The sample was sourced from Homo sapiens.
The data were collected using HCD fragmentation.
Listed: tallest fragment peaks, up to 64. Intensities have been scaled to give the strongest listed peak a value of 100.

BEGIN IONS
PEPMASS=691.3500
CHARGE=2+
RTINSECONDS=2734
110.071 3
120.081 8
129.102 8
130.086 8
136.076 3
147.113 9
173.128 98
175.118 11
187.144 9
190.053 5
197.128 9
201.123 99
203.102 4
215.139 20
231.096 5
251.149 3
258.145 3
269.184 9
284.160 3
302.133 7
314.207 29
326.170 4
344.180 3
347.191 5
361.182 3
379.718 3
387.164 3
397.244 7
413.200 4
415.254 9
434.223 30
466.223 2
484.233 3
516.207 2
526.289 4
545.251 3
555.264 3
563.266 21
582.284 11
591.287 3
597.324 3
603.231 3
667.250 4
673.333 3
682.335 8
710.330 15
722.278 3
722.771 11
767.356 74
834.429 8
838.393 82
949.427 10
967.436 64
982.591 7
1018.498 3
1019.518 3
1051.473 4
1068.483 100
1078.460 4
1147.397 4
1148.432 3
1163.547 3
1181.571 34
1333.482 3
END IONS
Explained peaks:
147.11: y1 +K
347.19: y3 +AE
434.22: y4 +S
563.27: y5 +E
710.33: y6 +F
767.36: y7 +G
838.39: y8 +A
967.44: y9 +E
1068.48: y10 +T
1181.57: y11 +L
591.29: y11++
201.12: b2 +SL
314.21: b3 +L
415.25: b4 +T
129.10: y1-H2O
130.09: y1-NH3
258.15: y2-H2O
545.25: y5-H2O
949.43: y9-H2O
1163.55: y11-H2O
582.28: y11-H2O++
397.24: b4-H2O
526.29: b5-H2O
597.32: b6-H2O
173.13: a2
682.34: prec-H2O++
187.14: internal-LT-CO
197.13: internal-LT-H2O
203.10: internal-TE-CO
215.14: internal-LT
231.10: internal-TE
302.13: internal-TEA
326.17: internal-LTE-H2O
344.18: internal-LTE
120.08: Imm-F
Call: SLLTEAGFESAEK (prob. 0.99)
Modified residues: none
Precursor mass error: +5.9 ppm
Cleavages seen: 10 of 12
Measured neutral mass: 1380.685 Da
Residues the ladder does not order: S1-L2, A11-E12